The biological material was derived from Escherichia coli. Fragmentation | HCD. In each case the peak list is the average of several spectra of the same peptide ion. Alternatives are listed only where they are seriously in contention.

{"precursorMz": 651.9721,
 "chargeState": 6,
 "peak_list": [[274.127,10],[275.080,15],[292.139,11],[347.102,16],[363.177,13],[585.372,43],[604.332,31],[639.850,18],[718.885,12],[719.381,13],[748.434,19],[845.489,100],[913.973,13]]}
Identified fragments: 275.080 = int C(cam)N, 292.139 = int GPH, 347.102 = b3, 363.177 = int AGPH, 585.372 = y5, 604.332 = y11++, 639.850 = y12++, 718.885 = y14++, 719.381 = y14++ iso1, 748.434 = y6, 845.489 = y7, 913.973 = y17-NH3++
Call: DAC(cam)NEALRDWSGSYETAHYMLGTAAGPHPYPTIVR
Probability correct: 0.60